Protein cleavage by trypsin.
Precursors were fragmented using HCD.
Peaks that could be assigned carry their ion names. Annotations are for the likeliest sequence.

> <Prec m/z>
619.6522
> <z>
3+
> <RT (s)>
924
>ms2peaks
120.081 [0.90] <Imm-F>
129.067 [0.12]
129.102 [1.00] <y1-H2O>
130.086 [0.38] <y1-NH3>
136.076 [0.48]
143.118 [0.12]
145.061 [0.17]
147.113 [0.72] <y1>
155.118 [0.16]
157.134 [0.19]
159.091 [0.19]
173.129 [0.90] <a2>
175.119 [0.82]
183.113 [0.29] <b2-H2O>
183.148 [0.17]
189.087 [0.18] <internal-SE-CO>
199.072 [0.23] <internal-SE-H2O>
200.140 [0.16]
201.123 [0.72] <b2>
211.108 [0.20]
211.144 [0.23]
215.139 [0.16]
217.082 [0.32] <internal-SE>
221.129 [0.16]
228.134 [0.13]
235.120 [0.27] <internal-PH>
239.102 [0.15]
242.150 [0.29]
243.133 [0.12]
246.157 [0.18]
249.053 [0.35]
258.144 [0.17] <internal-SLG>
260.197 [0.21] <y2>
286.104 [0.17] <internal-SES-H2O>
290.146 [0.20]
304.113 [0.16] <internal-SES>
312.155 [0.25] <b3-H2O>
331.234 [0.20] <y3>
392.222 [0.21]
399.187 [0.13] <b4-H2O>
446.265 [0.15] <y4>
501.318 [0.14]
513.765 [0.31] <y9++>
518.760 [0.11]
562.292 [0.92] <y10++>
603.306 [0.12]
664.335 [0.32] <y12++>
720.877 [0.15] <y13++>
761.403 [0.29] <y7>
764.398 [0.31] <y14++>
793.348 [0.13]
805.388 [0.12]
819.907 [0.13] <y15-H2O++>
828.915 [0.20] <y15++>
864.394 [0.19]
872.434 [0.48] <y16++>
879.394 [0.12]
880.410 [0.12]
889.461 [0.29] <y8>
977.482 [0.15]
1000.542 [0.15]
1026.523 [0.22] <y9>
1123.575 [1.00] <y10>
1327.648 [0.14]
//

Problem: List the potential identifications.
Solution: LSESLGFPHQSLDDALK
P(correct): 99%
Other contenders: nothing close

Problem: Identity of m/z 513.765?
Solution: m/z 513.765 = y9++; the last 9 residues (HQSLDDALK), charge 2+.

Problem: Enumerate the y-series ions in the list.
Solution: y1, y2, y3, y4, y7, y8, y9, y10, y12, y13, y14, y15 and y16.

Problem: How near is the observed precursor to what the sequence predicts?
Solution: Calculated m/z: 619.6511; error: +1.7 ppm.